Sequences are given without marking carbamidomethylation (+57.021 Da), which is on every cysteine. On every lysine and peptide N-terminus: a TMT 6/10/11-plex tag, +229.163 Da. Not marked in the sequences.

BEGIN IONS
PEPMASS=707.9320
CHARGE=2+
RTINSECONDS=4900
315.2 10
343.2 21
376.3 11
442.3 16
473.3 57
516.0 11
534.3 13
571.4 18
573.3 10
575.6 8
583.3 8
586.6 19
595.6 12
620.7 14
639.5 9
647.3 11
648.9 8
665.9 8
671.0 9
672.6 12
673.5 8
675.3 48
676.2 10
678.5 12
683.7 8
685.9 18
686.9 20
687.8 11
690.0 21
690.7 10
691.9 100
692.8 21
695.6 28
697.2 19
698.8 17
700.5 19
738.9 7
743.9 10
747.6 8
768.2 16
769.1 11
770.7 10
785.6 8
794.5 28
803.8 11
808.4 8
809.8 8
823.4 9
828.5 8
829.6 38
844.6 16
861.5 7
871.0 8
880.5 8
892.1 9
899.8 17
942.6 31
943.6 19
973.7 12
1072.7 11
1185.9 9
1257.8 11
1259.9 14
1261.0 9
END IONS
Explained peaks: 343.2 is b1+, 376.3 is y1+, 442.3 is b2+, 473.3 is y2+, 571.4 is b3+, 586.6 is y3+, 698.8 is parent-H2O++, 700.5 is b4+, 829.6 is b5+, 844.6 is y5+, 942.6 is b6+, 943.6 is b6+ 13C, 973.7 is y6+, 1072.7 is y7+
Peptide call: LVEEELPK (prob. 99%)
Calculated mass: 1413.8485 Da
Explained intensity: 30%
Organism: Mus musculus
Precursor neutral mass: 1413.849 Da
Order taken from the database: none

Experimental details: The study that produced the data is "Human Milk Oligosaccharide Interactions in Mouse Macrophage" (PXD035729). The sample originates from Mus musculus. Conditions of this sample: strain: RAW 264.7; material: macrophage cells; extract: streptavidin enrichment of probe-crosslinked proteins. Proteins were digested with trypsin. Fragmentation technique: CID. Fragments were measured at unit resolution, so match them within 0.5 m/z.